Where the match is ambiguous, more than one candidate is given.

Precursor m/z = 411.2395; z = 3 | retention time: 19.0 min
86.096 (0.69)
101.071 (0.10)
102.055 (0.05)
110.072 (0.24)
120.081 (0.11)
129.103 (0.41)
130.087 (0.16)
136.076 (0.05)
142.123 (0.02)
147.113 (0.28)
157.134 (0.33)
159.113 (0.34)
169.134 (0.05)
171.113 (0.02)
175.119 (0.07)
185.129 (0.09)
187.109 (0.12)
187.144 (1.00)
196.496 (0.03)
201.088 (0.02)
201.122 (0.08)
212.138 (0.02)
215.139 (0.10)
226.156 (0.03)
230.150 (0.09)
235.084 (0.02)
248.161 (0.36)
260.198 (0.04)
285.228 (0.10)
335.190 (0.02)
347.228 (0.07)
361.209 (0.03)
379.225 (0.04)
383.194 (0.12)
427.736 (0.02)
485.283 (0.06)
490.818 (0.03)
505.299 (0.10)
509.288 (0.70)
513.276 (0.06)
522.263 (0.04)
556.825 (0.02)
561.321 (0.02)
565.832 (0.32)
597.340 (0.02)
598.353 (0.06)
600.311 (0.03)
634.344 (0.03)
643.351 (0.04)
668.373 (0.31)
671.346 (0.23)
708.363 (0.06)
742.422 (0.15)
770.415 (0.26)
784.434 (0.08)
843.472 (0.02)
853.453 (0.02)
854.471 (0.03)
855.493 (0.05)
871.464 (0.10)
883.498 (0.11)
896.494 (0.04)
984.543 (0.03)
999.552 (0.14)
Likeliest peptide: TLNRLESAVTK 99%
Mods: none
Formula: C52H94N16O18
Calculated mass: 1230.6932 Da
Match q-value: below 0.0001
Protein match: ATP synthase subunit 5, mitochondrial (SMACR_02347, A0A8S8ZVN6)
Stretches of unproven order: N3-R4, S7-A8
Peak identities:
86.096 immonium L/I
102.055 immonium E
129.103 y1-H2O
130.087 y1-NH3
147.113 y1
171.113 internal AV
187.144 a2
201.122 y4-NH3(2+)
215.139 b2
230.150 y2-H2O
248.161 y2
347.228 y3
485.283 b4
505.299 y5
509.288 y9(2+)
513.276 internal NRLE
556.825 y10-H2O(2+)
565.832 y10(2+)
634.344 y6
984.543 b9
999.552 y9-H2O

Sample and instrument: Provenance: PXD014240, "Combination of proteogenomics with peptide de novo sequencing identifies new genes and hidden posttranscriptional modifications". The analysed material came from Sordaria macrospora. Recorded for this sample: strain: R19027 (wild type); genotype: wild type; genome: PRJNA391581; material: mycelium; time: 7 days; medium: BMM liquid medium; method: trypsin digestion, pH 8. Digestion was done with trypsin.